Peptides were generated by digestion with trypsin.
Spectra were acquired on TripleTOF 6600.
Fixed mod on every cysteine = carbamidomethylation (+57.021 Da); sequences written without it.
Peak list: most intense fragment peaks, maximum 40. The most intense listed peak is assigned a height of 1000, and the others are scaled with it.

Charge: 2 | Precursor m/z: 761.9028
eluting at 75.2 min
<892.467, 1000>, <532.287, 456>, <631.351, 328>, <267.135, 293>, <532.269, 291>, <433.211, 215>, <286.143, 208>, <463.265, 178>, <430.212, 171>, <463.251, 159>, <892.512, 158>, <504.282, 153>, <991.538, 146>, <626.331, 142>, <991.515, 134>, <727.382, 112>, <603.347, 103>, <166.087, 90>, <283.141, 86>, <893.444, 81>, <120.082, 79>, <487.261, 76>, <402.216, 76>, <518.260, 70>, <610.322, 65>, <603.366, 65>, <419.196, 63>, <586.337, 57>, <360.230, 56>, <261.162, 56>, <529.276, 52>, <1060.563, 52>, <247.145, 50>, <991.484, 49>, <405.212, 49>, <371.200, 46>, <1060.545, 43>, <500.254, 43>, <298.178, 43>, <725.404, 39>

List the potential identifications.
GDIFVVPANFPVTF (almost certain)

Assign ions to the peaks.
imm F (120.082); y(1) (166.087); int. FV (247.145); int. IF (261.162); y(2) (267.135); int. PAN (283.141); b(3) (286.143); int. PVT (298.178); int. IFV (360.230); a(4) (405.212); int. PANF (430.212); b(4) (433.211); y(4) (463.251); a(5) (504.282); b(5) (532.269); y(5) (610.322); int. PANFPV (626.331); b(6) (631.351); y(8) (892.467); y(9) (991.515); b(10) (1060.545)

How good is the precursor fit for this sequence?
The theoretical value, m/z 761.9007, yields a relative error of +2.8 ppm.